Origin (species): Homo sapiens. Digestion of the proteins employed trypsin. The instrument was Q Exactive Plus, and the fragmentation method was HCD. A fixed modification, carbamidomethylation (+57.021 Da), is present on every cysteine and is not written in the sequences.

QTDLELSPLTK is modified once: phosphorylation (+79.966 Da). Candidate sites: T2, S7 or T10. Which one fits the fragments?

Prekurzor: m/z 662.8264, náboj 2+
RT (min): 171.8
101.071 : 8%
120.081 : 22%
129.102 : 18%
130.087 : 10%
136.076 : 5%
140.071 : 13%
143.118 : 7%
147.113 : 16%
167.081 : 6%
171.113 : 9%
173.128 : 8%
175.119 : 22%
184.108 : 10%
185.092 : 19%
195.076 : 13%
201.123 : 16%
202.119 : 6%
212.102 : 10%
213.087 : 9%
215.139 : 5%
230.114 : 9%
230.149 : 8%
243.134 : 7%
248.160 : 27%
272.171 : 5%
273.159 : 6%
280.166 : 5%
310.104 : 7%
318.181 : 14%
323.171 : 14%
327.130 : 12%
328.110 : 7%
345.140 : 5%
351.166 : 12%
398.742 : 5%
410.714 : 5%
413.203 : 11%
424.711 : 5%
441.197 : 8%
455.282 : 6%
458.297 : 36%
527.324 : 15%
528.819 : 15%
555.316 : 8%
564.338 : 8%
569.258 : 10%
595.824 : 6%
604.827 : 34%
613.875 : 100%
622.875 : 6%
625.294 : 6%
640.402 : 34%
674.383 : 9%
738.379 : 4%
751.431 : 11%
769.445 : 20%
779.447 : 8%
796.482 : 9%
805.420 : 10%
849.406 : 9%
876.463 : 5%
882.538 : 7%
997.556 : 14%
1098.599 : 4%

Modification site S7, peptide QTDLELS[+79.9663]PLTK. A fit to y(2) at 248.160 and y(4) at 458.297 is obtained with S7 and not with T10. S7 accounts for b(2) at 230.114, b(3) at 345.140 and y(5) at 625.294, which T2 cannot do.

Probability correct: 0.99
Matched peaks: 101.07 -> a(1), 129.10 -> y(1)-H2O, 130.09 -> y(1)-NH3, 147.11 -> y(1), 202.12 -> a(2), 212.10 -> b(2)-H2O, 213.09 -> b(2)-NH3, 230.11 -> b(2), 230.15 -> y(2)-H2O, 248.16 -> y(2), 327.13 -> b(3)-H2O, 328.11 -> b(3)-NH3, 345.14 -> b(3), 441.20 -> b(4)-NH3, 458.30 -> y(4), 527.32 -> y(5)-H3PO4, 569.26 -> b(5)-H2O, 625.29 -> y(5), 640.40 -> y(6)-H3PO4, 738.38 -> y(6), 769.45 -> y(7)-H3PO4, 849.41 -> y(7)-H2O, 997.56 -> y(9)-H3PO4, 1098.60 -> y(10)-H3PO4